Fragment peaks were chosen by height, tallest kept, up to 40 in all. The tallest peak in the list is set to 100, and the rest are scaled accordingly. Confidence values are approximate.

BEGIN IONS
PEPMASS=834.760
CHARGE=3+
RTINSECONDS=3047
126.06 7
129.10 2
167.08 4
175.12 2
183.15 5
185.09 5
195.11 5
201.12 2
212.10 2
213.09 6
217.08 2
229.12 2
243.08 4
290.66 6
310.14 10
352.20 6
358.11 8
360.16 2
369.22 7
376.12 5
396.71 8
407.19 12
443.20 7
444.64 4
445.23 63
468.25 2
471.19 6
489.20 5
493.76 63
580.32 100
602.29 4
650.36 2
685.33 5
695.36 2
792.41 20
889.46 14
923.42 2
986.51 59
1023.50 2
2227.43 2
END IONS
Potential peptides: {"EMDLLTQSLGVDTLPPPDPNPPR": "probable, 90%"}
Modifications: none
Molecular formula: C109H176N28O37S
Calculated monoisotopic mass: 2501.2472 Da
Bonds covered: 10 of 22
Taxon: Homo sapiens
Peak annotations: y5 = 580.32, y9^2+ = 493.76, y8^2+ = 445.23, y9 = 986.51, y7 = 792.41, y8 = 889.46, int. PPPD = 407.19, int. PPD = 310.14, b3-18 = 358.11, y7^2+ = 396.71, y3 = 369.22, y5^2+ = 290.66, int. PD = 213.09, b4-18 = 471.19, y3-17 = 352.20, b6-18 = 685.33, int. PP = 195.11, b3 = 376.12, b4 = 489.20, int. PD-28 = 185.09, b2-18 = 243.08, b5 = 602.29, int. SL = 201.12, int. DT = 217.08, y6 = 695.36, int. PN = 212.10, y1 = 175.12, int. DL = 229.12

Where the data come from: The biological material was derived from Homo sapiens. Fragmentation type: HCD.